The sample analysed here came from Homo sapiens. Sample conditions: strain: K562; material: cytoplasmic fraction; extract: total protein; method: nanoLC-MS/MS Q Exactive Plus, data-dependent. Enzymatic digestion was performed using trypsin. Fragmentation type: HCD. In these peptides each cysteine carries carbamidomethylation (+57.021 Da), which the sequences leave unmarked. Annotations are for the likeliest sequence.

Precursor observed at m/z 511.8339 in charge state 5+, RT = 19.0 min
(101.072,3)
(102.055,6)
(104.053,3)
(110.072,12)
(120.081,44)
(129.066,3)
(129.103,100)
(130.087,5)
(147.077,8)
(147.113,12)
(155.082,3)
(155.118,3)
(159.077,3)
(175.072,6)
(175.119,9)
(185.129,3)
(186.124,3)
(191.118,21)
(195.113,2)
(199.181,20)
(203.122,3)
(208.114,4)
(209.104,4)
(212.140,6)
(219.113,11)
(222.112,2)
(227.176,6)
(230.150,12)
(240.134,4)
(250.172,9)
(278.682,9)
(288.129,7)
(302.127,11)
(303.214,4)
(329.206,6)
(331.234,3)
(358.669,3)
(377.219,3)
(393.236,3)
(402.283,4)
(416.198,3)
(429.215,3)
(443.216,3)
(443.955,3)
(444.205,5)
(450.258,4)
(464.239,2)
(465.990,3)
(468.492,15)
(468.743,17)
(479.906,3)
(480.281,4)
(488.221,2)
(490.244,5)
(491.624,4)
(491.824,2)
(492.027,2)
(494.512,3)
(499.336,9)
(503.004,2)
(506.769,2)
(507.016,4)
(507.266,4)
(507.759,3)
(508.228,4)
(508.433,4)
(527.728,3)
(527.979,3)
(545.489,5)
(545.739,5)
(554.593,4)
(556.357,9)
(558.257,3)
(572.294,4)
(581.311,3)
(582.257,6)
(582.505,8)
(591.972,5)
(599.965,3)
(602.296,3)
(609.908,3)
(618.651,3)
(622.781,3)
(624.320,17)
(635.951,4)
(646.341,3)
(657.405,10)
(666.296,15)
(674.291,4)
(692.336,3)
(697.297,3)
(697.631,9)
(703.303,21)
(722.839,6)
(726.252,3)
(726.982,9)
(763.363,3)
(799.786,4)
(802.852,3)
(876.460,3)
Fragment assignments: y1 175.119, y2 303.214, y3 402.283, y4 499.336, y4 2+ 250.172, y5 556.357, y5 2+ 278.682, y5 3+ 186.124, y6 657.405, y6 2+ 329.206, y8 2+ 393.236, y9 2+ 450.258, y11 2+ 572.294, y15 3+ 554.593, y17 3+ 635.951, y18 3+ 674.291, y19 3+ 703.303, y20 3+ 726.982, y22 5+ 491.624, b2 230.150, b3 377.219, b16 3+ 609.908, b2-H2O 212.140, prec-H2O 5+ 508.228, prec-NH3 5+ 508.433, immonium E 102.055, immonium H 110.072, immonium F 120.081, y22 5+ isotope 491.824, y22 5+ 2nd isotope 492.027
Sequence: TKFASDDEHDEHDENGATGPVKR
Confidence: 0.99
Formula: C105H159N33O42
Precursor mass error: +0.4 ppm
Matched intensity: 33%
Cleavages seen: 17 of 22
Protein: Lupus La protein (SSB, P05455)
Position in protein: 362-384
Measured neutral mass: 2554.133 Da